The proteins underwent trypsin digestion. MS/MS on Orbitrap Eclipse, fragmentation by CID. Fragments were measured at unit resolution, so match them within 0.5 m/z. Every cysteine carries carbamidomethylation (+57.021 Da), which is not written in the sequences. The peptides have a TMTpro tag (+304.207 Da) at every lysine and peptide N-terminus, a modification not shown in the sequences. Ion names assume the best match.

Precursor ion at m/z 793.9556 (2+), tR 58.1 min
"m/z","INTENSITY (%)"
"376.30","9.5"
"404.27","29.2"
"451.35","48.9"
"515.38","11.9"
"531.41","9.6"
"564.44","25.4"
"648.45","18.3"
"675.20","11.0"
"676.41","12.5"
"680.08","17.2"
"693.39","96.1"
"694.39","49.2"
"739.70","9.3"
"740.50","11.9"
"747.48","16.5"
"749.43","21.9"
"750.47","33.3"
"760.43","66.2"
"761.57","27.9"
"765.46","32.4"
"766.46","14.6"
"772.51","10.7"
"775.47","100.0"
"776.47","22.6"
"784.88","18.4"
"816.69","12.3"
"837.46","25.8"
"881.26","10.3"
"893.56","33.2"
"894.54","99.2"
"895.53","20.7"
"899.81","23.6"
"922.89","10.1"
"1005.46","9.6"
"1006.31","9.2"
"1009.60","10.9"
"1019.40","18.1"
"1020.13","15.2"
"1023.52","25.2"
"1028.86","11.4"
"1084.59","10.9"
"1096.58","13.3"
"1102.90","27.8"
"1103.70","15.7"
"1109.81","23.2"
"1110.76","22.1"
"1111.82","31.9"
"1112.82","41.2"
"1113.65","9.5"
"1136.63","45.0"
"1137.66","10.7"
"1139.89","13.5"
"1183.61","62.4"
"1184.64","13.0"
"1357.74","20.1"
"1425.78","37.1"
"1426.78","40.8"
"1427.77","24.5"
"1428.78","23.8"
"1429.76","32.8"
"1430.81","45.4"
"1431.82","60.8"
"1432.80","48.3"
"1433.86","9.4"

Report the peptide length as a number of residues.
Residues: 9.

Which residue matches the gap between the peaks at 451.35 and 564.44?
The step is 113.09; leucine or isoleucine (L/I) has residue mass 113.08 and matches it.

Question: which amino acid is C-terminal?
K = lysine.

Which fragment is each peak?
451.35 y1+ +K, 564.44 y2+ +L, 750.47 y3+ +W, 894.54 y5+ +GS, 1009.60 y6+ +D, 1096.58 y7+ +S, 1183.61 y8+ +S, 404.27 b1+ +V, 693.39 b4+ +SSD, 1023.52 b7+ +GSW, 1136.63 b8+ +L, 1005.46 b7-H2O+, 376.30 a1+, 837.46 b6+ or y4+, 784.88 precursor-H2O++, 694.39 b4+ M+1, 895.53 y5+ M+1, 1137.66 b8+ M+1, 1184.64 y8+ M+1

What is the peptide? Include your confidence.
VSSDGSWLK
Assignment confidence: confident, 99%

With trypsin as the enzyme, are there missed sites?
None present.

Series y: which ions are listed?
y1, y2, y3, y5, y6, y7 and y8.